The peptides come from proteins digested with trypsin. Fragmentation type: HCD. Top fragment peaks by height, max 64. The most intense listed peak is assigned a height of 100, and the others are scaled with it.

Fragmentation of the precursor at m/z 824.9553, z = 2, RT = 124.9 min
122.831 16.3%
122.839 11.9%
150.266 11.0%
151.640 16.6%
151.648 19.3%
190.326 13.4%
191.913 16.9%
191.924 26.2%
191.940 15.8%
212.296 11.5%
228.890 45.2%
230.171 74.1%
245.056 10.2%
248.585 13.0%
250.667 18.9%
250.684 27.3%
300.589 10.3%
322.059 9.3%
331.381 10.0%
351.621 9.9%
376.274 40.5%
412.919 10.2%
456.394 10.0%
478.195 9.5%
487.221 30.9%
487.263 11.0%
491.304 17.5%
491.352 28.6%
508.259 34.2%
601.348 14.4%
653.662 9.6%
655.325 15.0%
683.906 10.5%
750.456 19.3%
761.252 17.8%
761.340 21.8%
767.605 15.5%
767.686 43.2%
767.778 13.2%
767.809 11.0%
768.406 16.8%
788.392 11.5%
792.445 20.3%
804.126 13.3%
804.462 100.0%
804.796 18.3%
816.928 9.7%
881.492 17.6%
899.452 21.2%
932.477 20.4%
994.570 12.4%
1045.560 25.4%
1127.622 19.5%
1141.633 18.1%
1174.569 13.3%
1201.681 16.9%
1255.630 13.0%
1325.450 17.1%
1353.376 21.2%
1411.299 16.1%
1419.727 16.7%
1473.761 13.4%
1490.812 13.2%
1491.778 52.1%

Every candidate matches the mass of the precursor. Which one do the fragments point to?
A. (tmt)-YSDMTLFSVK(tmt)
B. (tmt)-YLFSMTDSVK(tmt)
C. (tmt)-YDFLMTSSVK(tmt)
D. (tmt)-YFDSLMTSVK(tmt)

Option C: (tmt)-YDFLMTSSVK(tmt). A count of matched b and y ions gives 2 for A, 2 for B, 10 for C and 4 for D.

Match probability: 99%
Fragment annotation: 376.274 (y1), 750.456 (y5), 881.492 (y6), 994.570 (y7), 1141.633 (y8), 508.259 (b2), 655.325 (b3), 768.406 (b4), 899.452 (b5), 1174.569 (b8), 1255.630 (b9-H2O), 230.171 (whole tag)